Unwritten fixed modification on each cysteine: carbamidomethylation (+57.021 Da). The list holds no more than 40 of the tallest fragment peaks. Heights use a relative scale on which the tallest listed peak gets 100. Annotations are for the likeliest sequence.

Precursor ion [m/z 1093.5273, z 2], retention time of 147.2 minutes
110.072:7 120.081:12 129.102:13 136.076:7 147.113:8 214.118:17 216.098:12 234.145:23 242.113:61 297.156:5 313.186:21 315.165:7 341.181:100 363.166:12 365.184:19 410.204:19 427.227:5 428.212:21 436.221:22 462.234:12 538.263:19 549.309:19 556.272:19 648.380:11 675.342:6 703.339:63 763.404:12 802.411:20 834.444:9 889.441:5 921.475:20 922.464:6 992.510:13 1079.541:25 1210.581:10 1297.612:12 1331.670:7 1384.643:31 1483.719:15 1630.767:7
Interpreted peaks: 120.08 Imm-F | 129.10 y1-H2O | 147.11 y1 | 214.12 a2 | 216.10 internal-SQ | 234.15 y2 | 242.11 b2 | 297.16 internal-VSQ-H2O | 313.19 a3 | 315.17 internal-VSQ | 341.18 b3 | 363.17 internal-SQF | 365.18 y3 | 410.20 b4-H2O | 428.21 b4 | 436.22 y4 | 462.23 internal-VSQF | 538.26 b5-H2O | 549.31 y5 | 556.27 b5 | 648.38 y6 | 675.34 a6 | 703.34 b6 | 763.40 y7 | 802.41 b7 | 834.44 y8 | 889.44 b8 | 921.48 y9 | 992.51 y10 | 1079.54 y11 | 1210.58 y12 | 1297.61 y13 | 1384.64 y14 | 1483.72 y15 | 1630.77 y16
Rank 1: [Formyl]-NVVSQFVSSMSASADVLAMSK - high, 90%
Chemical formula: C92H152N24O33S2
Calculated mass: 2185.0395 Da
Precursor mass error: +0.2 ppm
Bond coverage: 19 of 20
Protein: Cytochrome b-c1 complex subunit Rieske, mitochondrial (Uqcrfs1, Q9CR68)
Protein positions: 131-151
Observed mass: 2185.040 Da
Order not shown by the fragments: N1-V2

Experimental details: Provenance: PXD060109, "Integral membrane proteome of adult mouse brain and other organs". Sampled organism(s): Mus musculus. The sample: genotype: wild type; material: heart; extract: integral membrane fraction (carbonate-extracted); time: adult. Peptides were produced with trypsin as the protease.